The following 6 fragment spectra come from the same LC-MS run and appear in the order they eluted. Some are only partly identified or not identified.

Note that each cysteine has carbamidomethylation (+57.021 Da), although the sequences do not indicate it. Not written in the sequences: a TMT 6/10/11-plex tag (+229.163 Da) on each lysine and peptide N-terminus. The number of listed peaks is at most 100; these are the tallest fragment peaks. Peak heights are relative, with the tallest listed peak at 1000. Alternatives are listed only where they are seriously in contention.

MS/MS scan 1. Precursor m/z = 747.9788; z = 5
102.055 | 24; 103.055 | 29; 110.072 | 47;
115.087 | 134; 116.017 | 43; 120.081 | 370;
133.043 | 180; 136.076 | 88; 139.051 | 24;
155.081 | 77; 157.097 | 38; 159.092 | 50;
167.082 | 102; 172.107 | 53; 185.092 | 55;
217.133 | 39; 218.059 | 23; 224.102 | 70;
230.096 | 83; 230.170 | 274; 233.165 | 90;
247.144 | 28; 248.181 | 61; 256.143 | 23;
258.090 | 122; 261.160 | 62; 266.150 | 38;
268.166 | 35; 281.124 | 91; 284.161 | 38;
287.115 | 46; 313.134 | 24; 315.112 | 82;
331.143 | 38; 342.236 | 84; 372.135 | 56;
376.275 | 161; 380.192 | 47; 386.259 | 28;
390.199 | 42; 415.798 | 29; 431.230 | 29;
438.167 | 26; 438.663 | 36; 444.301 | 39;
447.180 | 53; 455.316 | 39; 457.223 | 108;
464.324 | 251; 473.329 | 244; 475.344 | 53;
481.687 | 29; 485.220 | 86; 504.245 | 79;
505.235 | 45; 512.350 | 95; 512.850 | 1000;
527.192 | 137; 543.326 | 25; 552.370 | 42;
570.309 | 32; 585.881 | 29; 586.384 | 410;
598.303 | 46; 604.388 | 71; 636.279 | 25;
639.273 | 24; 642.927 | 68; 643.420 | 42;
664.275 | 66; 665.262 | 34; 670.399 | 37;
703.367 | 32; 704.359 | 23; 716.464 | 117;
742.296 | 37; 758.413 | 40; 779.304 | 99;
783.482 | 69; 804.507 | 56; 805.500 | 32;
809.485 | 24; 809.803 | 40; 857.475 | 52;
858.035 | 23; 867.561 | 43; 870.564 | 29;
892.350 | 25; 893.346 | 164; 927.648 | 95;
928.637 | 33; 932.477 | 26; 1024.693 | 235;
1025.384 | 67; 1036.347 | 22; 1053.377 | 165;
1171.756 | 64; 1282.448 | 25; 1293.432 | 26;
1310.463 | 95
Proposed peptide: CNCN[+0.9840]NCPCPGCGLLGGPSVFIFPPKPK [85%] or CN[+0.9840]CNNCPCPGCGLLGGPSVFIFPPKPK [10%]
Modified residues: deamidation on N4; Chemical formula: C155[13C]12H262N39[15N]3O44S5; Precursor mass error: +2.8 ppm; Intensity explained: 70%; Order taken from the database: P7-C8, P9-G16, P17-V19
Annotated peaks (first sequence): 120.08 -> immonium F, 133.04 -> immonium C(cam), 155.08 -> int(PG), 157.10 -> int(PS-CO), 167.08 -> int(PS-H2O), 185.09 -> int(PS), 218.06 -> int(GC), 230.10 -> int(CP-CO), 230.17 -> cleaved tag, 233.17 -> int(FI-CO), 247.14 -> int(VF), 258.09 -> int(CP), 261.16 -> int(FI), 266.15 -> int(PSV-H2O), 284.16 -> int(PSV), 315.11 -> int(CPG), 331.14 -> int(CGL), 342.24 -> y5+++, 372.14 -> int(NCP), 376.28 -> y1, 390.20 -> b1, 415.80 -> y3++, 431.23 -> int(PSVF), 455.32 -> y2-H2O, 464.32 -> y4++, 473.33 -> y2, 485.22 -> int(PGCGL), 504.25 -> b2, 512.85 -> y5++, 552.37 -> int(PPK), 586.38 -> y6++, 598.30 -> int(PGCGLL), 636.28 -> a3, 642.93 -> y7++, 664.28 -> b3, 716.46 -> y8++, 779.30 -> b4, 858.04 -> y11++, 893.35 -> b5, 927.65 -> y4, 1024.69 -> y5, 1025.38 -> a6, 1036.35 -> b6-NH3, 1053.38 -> b6, 1171.76 -> y6, 1293.43 -> b8-NH3, 1310.46 -> b8

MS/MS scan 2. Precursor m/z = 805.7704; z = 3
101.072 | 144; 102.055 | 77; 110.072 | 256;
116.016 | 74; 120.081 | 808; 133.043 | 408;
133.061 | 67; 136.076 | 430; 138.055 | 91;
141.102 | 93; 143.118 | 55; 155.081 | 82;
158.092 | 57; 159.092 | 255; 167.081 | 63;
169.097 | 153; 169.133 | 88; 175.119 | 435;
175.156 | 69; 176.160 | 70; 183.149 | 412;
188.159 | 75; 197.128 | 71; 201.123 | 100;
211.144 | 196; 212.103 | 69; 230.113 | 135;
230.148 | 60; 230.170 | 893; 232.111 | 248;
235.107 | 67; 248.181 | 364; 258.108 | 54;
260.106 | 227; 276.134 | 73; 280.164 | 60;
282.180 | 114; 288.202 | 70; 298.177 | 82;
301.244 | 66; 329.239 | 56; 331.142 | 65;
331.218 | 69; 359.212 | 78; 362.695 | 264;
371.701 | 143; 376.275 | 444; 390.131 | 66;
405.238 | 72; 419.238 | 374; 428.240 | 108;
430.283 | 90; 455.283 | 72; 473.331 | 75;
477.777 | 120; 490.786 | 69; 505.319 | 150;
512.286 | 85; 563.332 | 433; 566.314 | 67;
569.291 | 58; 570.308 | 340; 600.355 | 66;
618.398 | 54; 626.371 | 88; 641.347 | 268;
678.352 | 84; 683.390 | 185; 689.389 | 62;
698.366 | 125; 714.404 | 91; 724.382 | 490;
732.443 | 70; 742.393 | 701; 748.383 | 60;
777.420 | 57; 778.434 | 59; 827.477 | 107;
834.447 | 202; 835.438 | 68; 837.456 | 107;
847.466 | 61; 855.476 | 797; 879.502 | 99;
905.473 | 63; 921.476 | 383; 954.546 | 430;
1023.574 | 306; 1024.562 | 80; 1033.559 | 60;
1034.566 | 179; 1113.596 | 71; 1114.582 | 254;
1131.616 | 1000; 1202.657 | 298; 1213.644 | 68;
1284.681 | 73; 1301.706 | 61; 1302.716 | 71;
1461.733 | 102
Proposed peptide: PGADATLVCVAPLSGVDFQLR [99%]
Modified residues: only the fixed ones; Chemical formula: C104[13C]4H176N27[15N]O32S; Precursor mass error: +2.6 ppm; Intensity explained: 64%; Organism: Canis lupus; Order taken from the database: P1-A3, F18-Q19
Annotated peaks: 101.07 -> immonium Q, 120.08 -> immonium F, 133.04 -> immonium C(cam), 141.10 -> int(AP-CO), 158.09 -> y1-NH3, 169.10 -> int(AP), 175.12 -> y1, 183.15 -> int(PL-CO), 201.12 -> int(LS), 211.14 -> int(PL), 230.17 -> cleaved tag, 232.11 -> int(VC-CO), 258.11 -> int(ADA), 260.11 -> int(VC), 276.13 -> int(FQ), 280.16 -> int(PLS-H2O), 282.18 -> int(APL), 288.20 -> y2, 298.18 -> int(PLS), 331.14 -> int(CVA), 455.28 -> b3, 563.33 -> y4, 566.31 -> y10++, 569.29 -> int(PLSGVD), 570.31 -> b4, 641.35 -> b5, 678.35 -> y5, 724.38 -> b6-H2O, 742.39 -> b6, 777.42 -> y6, 827.48 -> a7, 834.45 -> y7, 837.46 -> y15++, 855.48 -> b7, 921.48 -> y8, 954.55 -> b8, 1034.57 -> y9, 1113.60 -> y10-H2O, 1114.58 -> b9, 1131.62 -> y10, 1202.66 -> y11, 1213.64 -> b10, 1284.68 -> b11, 1301.71 -> y12, 1302.72 -> y12 iso1, 1461.73 -> y13

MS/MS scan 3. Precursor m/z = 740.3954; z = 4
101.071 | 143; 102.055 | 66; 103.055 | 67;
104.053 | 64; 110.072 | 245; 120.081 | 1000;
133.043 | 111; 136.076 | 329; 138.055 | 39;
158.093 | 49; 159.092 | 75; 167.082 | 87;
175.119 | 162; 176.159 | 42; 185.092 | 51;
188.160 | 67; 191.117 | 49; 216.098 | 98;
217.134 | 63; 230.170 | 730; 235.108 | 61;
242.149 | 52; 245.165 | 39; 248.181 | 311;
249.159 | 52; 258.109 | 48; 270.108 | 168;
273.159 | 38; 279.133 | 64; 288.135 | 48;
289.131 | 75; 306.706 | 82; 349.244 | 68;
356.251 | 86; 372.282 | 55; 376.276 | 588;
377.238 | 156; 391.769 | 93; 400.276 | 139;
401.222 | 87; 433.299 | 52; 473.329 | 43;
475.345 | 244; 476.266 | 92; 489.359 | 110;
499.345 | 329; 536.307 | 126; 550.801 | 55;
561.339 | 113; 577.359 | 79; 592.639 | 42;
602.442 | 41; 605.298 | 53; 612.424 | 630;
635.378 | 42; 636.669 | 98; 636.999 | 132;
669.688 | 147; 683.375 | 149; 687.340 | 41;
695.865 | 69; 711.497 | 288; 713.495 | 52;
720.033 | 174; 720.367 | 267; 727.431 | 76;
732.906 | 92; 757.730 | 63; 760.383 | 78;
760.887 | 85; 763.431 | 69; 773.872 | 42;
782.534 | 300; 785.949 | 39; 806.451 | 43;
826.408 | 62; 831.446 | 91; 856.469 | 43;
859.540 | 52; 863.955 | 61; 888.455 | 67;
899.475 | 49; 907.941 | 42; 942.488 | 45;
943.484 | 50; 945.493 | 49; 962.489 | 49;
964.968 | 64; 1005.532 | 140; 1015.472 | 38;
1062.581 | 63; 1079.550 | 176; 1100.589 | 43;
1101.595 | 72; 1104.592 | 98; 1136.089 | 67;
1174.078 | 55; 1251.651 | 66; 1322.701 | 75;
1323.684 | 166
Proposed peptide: no peptide assigned

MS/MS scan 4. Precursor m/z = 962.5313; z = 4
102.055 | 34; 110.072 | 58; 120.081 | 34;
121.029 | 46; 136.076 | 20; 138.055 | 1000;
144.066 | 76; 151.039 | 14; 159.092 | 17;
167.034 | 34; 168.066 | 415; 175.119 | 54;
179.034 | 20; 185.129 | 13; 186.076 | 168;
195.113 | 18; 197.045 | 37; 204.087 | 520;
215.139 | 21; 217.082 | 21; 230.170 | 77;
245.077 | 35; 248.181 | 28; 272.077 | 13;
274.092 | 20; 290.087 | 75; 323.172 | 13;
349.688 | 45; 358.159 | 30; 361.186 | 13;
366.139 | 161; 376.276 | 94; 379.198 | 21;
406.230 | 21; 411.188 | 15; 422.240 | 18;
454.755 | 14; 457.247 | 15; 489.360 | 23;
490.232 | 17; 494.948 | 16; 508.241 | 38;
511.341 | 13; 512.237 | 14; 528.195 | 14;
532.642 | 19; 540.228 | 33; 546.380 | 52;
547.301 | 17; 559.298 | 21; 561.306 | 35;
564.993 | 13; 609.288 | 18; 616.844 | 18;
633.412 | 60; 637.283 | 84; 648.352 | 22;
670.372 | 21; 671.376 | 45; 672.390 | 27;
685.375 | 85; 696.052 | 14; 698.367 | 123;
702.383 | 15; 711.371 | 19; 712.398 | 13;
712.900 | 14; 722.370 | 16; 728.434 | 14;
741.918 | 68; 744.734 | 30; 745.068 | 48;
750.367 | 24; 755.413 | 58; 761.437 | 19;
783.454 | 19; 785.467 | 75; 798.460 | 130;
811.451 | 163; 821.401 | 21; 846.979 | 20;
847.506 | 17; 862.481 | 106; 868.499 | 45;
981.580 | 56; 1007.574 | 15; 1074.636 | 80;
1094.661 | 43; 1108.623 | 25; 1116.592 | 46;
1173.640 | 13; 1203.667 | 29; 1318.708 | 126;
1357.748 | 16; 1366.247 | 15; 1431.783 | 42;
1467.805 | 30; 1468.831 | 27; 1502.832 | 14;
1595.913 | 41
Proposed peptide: TTEHIPPQVHLLPPPSEELALN[+0.9840]ELVTLTCLVR [98%]
Modified residues: deamidation on N22; Chemical formula: C170[13C]4H285N42[15N]O52S; Precursor mass error: +4.1 ppm; Intensity explained: 34%; Order taken from the database: T1-E3, P7-Q8, P14-E18, L24-V25, C29-V31
Annotated peaks: 102.06 -> immonium E, 110.07 -> immonium H, 175.12 -> y1, 230.17 -> cleaved tag, 323.17 -> int(PPQ), 349.69 -> b4++, 358.16 -> int(LN[+0.9840]E), 379.20 -> int(PPPS), 406.23 -> b5++, 411.19 -> int(PPSE), 422.24 -> int(PPQV), 454.76 -> b6++, 457.25 -> b10+++, 494.95 -> b11+++, 508.24 -> int(PPPSE), 532.64 -> b12+++, 540.23 -> int(PPSEE), 547.30 -> y4, 559.30 -> int(PPQVH), 561.31 -> b3, 564.99 -> b13+++, 616.84 -> b9++, 637.28 -> int(PPPSEE), 648.35 -> y5, 670.37 -> a4, 685.38 -> b10++, 698.37 -> b4, 741.92 -> b11++, 744.73 -> b18+++, 745.07 -> b18+++ iso1, 761.44 -> y6, 783.45 -> a5, 798.46 -> b12++, 811.45 -> b5, 846.98 -> b13++, 862.48 -> y7, 1074.64 -> y9, 1116.59 -> b18++, 1203.67 -> y10, 1318.71 -> y11, 1357.75 -> y24++, 1431.78 -> y12, 1502.83 -> y13, 1595.91 -> b12

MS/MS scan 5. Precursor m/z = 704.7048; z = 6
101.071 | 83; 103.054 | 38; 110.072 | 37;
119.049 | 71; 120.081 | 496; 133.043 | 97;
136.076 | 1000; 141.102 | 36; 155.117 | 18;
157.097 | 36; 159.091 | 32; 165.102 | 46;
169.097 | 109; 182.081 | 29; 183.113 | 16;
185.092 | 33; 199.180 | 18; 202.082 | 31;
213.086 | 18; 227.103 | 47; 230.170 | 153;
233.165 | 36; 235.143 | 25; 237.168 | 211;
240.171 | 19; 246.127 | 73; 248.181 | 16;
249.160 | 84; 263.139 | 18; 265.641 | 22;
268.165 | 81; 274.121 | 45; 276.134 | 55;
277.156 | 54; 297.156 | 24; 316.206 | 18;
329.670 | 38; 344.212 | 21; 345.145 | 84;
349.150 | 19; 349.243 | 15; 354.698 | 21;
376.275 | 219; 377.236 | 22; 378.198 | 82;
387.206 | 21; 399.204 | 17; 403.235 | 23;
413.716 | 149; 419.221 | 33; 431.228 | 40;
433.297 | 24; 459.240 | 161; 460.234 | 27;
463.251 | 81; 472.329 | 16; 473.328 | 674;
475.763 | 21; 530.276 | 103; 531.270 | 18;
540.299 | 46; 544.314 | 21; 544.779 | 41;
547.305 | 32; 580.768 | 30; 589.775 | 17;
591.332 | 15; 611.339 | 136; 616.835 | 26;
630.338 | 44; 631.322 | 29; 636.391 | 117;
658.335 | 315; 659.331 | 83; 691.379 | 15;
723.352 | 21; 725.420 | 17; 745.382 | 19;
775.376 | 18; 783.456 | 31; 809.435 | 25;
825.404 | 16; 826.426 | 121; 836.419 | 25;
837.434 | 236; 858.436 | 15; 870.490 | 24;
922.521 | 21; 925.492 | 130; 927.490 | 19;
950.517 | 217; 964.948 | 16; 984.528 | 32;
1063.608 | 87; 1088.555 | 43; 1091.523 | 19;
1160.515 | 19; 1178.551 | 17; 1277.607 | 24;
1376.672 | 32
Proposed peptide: NDAQPAVYLFQPSPDQLHTGSASVVCLLNSFYPK as its M+1 isotope [85%]
Modified residues: only the fixed ones; Chemical formula: C186[13C]8H295N45[15N]2O56S; Intensity explained: 67%; Organism: Canis lupus; Order taken from the database: P5-A6, L9-L28
Annotated peaks: 101.07 -> immonium Q, 110.07 -> immonium H, 120.08 -> immonium F, 133.04 -> immonium C(cam), 136.08 -> immonium Y, 141.10 -> int(PA-CO), 157.10 -> int(PS-CO), 169.10 -> int(PA), 185.09 -> int(PS), 202.08 -> int(NS), 213.09 -> int(PD), 230.17 -> cleaved tag, 235.14 -> int(VY-CO), 237.17 -> y2++, 246.13 -> int(CL-CO), 249.16 -> int(YL-CO), 263.14 -> int(VY), 268.17 -> int(PAV), 274.12 -> int(CL), 276.13 -> int(FQ), 277.16 -> int(YL), 297.16 -> int(AQP), 344.21 -> b1, 349.15 -> int(NSF), 376.28 -> y1, 387.21 -> int(CLL), 431.23 -> int(PAVY), 459.24 -> b2, 473.33 -> y2, 530.28 -> b3, 544.31 -> int(PAVYL), 630.34 -> a4, 636.39 -> y3, 658.34 -> b4, 691.38 -> int(PAVYLF), 783.46 -> y4, 826.43 -> b6, 870.49 -> y5, 925.49 -> b7, 927.49 -> y15-NH3++, 984.53 -> y6, 1088.56 -> b8

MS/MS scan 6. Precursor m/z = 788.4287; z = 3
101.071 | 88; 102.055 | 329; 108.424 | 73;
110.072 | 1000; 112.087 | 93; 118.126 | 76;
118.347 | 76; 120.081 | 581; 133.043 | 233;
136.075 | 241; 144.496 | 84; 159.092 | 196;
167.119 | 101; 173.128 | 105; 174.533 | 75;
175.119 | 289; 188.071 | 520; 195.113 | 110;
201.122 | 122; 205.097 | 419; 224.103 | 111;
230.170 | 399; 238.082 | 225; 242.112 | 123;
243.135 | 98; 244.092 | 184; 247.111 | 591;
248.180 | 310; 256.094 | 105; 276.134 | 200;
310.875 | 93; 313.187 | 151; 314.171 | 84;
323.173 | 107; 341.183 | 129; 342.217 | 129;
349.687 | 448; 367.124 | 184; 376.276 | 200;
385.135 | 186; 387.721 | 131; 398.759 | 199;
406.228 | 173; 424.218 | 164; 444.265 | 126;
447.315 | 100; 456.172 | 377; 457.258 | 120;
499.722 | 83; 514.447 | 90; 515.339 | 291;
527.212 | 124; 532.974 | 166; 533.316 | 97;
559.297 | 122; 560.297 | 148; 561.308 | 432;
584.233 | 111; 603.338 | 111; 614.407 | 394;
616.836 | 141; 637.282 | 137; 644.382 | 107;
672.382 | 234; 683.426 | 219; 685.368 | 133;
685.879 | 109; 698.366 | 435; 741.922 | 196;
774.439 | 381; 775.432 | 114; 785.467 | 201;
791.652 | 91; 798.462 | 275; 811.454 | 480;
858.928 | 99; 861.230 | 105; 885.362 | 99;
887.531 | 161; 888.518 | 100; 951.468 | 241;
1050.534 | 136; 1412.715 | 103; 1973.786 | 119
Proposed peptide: TTEHIPPQVHLLPPPSEEL [45%]
Annotated peaks: 101.07 -> immonium Q, 102.06 -> immonium E, 110.07 -> immonium H, 230.17 -> cleaved tag, 243.14 -> y2-H2O, 323.17 -> int(PPQ), 349.69 -> b4++, 406.23 -> b5++, 533.32 -> a3, 559.30 -> int(PPQVH), 561.31 -> b3, 616.84 -> b9++, 637.28 -> int(PPPSEE), 672.38 -> int(PPQVHL), 685.37 -> b10++, 698.37 -> b4, 741.92 -> b11++, 798.46 -> b12++, 811.45 -> b5

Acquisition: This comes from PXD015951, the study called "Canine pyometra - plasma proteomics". Sample from Canis lupus familiaris. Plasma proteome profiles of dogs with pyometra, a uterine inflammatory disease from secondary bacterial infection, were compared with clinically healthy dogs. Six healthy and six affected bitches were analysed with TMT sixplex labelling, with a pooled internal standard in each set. The sample: material: blood plasma. The proteins underwent trypsin digestion. MS used: Q Exactive Plus.